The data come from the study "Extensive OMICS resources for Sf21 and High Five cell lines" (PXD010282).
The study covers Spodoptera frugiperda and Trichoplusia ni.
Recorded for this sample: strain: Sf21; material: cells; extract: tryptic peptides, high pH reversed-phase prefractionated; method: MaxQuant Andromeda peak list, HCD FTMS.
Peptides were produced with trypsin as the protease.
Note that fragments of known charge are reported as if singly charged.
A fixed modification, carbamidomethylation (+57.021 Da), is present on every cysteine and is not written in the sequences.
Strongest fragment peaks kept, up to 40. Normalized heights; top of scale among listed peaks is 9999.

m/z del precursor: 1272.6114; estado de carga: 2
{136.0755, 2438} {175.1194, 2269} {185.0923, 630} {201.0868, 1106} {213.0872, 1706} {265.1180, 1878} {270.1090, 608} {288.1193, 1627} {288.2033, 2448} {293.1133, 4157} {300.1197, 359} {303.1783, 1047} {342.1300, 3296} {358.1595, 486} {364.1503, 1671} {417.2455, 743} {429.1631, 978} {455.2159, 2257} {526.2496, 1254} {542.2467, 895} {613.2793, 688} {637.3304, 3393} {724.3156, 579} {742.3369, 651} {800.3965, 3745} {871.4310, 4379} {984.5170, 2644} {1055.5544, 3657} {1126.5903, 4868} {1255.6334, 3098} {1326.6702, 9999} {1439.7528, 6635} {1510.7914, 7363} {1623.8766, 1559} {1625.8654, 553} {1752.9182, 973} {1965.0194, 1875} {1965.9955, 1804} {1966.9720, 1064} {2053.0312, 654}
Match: YEAESPDELALAEAALAYGYELR
Confidence in the match: very high
Mods: none | Formula: C114H170N26O40 | Bond coverage: 17 of 22 | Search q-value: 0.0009 | Precursor neutral mass: 2543.208 Da
Fragment assignments: 1326.67 [y12], 1510.79 [y14], 1439.75 [y13], 1126.59 [y10], 871.43 [y7], 293.11 [b2], 800.40 [y6], 1055.55 [y9], 637.33 [y5], 342.13 [int PDE], 1255.63 [y11], 984.52 [y8], 288.20 [y2], 136.08 [immonium Y], 175.12 [y1], 455.22 [int PDEL], 265.12 [a2], 213.09 [int PD], 364.15 [b3], 288.12 [int AES], 1623.88 [y15], 526.25 [int PDELA], 201.09 [int EA], 429.16 [int ESPD], 1752.92 [y16], 417.25 [y3], 185.09 [int SP], 270.11 [int AES-H2O], 358.16 [int DEL], 300.12 [int SPD]